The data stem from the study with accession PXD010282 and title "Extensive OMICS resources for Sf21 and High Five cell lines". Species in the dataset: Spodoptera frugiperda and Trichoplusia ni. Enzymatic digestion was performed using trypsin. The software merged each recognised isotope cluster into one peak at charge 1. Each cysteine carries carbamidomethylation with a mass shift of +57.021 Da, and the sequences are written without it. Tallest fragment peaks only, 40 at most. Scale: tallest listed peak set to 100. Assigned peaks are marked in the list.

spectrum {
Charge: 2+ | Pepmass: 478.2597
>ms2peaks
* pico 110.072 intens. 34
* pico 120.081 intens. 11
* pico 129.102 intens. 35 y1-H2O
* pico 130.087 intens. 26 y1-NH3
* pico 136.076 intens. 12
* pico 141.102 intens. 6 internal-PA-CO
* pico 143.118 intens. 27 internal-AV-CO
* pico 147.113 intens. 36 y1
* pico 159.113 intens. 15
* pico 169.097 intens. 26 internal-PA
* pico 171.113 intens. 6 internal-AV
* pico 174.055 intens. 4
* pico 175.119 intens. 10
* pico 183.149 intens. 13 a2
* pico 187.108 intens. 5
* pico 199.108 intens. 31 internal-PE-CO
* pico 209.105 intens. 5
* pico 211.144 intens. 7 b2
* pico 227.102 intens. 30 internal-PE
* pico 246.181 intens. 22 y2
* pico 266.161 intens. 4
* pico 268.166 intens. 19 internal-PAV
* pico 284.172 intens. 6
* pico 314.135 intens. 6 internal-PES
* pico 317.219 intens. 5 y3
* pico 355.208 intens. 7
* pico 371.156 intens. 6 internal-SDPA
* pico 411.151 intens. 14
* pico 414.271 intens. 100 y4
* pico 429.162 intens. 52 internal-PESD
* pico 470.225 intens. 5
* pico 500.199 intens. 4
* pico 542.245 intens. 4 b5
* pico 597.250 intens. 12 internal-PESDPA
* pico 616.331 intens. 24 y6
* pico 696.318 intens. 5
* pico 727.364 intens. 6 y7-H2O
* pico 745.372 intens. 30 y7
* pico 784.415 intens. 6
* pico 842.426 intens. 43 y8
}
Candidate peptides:
#1 LPESDPAVK, 99%
Molecular formula: C42H70N10O15 | Calculated mass: 954.5022 Da | Precursor mass error: +2.8 ppm | Explained intensity: 79% | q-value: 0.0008 | From protein: LOW QUALITY PROTEIN: 60S ribosomal protein L4 (LOC118281114, A0A9R0F2P5) | Position in protein: 360-368 | Organism: Spodoptera frugiperda